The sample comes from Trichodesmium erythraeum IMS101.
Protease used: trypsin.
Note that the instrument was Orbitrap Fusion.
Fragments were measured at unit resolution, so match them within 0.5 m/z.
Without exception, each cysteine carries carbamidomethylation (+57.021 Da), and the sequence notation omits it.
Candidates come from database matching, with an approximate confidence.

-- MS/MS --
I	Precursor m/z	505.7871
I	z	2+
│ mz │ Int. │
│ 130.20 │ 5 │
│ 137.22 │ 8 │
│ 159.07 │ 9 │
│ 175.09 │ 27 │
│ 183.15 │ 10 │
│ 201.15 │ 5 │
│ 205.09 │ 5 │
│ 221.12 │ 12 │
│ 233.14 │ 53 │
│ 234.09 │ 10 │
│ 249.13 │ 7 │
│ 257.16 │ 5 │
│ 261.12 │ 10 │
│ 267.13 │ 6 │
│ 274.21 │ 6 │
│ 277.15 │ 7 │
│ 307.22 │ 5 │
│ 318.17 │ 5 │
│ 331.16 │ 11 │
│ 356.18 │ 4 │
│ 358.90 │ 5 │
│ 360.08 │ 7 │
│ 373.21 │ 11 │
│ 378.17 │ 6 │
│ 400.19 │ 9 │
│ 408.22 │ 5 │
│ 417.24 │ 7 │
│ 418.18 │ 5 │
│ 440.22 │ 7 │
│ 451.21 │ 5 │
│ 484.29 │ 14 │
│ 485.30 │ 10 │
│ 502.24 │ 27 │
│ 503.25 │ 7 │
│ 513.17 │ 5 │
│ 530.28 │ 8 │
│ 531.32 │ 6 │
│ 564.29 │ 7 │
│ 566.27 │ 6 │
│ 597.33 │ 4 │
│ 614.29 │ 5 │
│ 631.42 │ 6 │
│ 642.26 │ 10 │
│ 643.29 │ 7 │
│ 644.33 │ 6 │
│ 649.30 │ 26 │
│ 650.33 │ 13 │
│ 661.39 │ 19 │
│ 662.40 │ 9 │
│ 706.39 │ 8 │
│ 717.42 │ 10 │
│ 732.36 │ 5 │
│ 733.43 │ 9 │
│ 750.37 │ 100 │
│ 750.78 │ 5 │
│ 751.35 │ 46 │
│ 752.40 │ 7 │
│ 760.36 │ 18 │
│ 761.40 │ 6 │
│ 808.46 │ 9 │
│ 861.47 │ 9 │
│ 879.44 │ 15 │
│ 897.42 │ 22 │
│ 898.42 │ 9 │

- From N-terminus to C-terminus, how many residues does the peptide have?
  It contains 8 residues.

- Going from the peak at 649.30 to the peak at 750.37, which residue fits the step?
  They sit 101.07 apart, and that matches threonine (T) (residue mass 101.05).

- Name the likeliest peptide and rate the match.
  LFTFEVVR
Confidence: confident
Lower-ranked matches: n/a

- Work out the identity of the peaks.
  y1 = 175.09, a2 = 233.14, y2-NH3 = 257.16, b2 = 261.12, y2 = 274.21, y3-NH3 = 356.18, y3 = 373.21, y4-H2O = 484.29, y4 = 502.24, y4 isotope = 503.25, y5-H2O = 631.42, y5 = 649.30, y5 isotope = 650.33, y6-H2O = 732.36, y6 = 750.37, a7 = 808.46, y7-H2O = 879.44, y7 = 897.42, y7 isotope = 898.42

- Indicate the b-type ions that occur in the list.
  b2.